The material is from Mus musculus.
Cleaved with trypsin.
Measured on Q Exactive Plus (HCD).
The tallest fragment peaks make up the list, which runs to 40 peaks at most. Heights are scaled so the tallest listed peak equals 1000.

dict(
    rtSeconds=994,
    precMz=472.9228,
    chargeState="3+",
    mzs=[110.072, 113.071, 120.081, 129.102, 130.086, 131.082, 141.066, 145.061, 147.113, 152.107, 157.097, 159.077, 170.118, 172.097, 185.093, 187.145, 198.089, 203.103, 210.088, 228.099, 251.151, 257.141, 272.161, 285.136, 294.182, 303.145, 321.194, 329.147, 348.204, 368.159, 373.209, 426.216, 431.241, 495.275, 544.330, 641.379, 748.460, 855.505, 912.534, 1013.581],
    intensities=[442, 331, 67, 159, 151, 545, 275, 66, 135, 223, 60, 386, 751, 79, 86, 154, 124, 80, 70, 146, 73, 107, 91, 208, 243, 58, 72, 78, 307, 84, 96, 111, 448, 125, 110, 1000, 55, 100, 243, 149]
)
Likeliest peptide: GTGSTTGK[hydroxyisobutyryl]PLHFK, probability 0.90
Modified residues: hydroxyisobutyrylation on K8; Elemental formula: C63H101N17O20; Precursor error: +4.0 ppm; Cleavages seen: 9 of 12; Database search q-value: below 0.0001; Organism: Mus musculus; Stretches of unproven order: G1-T2, G3-T5
Assignments: 110.07: imm H | 120.08: imm F | 129.10: y1-H2O | 130.09: y1-NH3 | 131.08: a2 | 141.07: b2-H2O | 145.06: int. GS | 147.11: y1 | 159.08: b2 | 185.09: int. TT-H2O | 198.09: b3-H2O | 203.10: int. TT | 251.15: int. LH | 257.14: int. HF-CO | 272.16: int. GK[hydroxyisobutyryl] | 285.14: int. HF | 294.18: y2 | 321.19: y5²⁺ | 348.20: int. PLH | 373.21: int. TGK[hydroxyisobutyryl] | 431.24: y3 | 495.28: int. PLHF | 544.33: y4 | 641.38: y5 | 855.51: y6 | 912.53: y7 | 1013.58: y8